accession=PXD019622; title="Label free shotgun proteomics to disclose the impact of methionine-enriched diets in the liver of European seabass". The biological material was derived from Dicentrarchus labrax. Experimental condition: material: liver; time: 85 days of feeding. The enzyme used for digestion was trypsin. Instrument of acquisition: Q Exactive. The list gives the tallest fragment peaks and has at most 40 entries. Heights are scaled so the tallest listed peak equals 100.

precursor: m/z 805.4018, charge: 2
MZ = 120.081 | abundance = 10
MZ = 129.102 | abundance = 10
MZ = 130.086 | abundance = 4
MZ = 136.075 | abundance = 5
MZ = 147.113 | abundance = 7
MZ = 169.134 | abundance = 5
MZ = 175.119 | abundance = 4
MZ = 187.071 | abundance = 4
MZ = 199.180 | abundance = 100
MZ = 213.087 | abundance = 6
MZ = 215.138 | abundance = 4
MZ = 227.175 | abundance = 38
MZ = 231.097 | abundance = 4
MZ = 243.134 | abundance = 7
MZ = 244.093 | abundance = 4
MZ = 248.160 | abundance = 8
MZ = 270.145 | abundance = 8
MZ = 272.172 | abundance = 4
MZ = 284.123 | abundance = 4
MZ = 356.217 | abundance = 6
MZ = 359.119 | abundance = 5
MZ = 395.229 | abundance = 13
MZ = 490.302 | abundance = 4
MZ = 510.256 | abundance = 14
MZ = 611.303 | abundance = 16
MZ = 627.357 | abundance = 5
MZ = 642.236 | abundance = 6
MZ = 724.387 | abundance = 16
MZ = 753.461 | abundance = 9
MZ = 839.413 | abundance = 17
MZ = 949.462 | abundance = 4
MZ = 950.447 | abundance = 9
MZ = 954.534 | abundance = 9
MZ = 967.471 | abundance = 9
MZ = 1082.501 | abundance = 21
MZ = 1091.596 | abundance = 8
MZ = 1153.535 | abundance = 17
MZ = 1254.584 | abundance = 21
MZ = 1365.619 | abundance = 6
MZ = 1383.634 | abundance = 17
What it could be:
#1 LIETADQDLTDFTK (99%)
Molecular formula: C70H112N16O27 | Explained intensity: 85% | Bonds covered: 12 of 13 | Organism: Dicentrarchus labrax | Precursor neutral mass: 1608.789 Da | Residues whose order the peaks leave open: none
Peak labels: 199.180 [a2], 227.175 [b2], 1082.501 [y9], 1254.584 [y11], 839.413 [y7], 1153.535 [y10], 1383.634 [y12], 611.303 [y5], 724.387 [y6], 510.256 [y4], 395.229 [y3], 120.081 [immonium F], 129.102 [y1-H2O], 967.471 [y8], 950.447 [y8-NH3], 248.160 [y2], 147.113 [y1], 243.134 [internal IE], 1365.619 [y12-H2O], 213.087 [internal ET-H2O], 356.217 [b3], 359.119 [internal DQD], 244.093 [internal DQ], 949.462 [y8-H2O], 231.097 [internal ET], 215.138 [internal LT], 187.071 [internal AD], 130.086 [y1-NH3]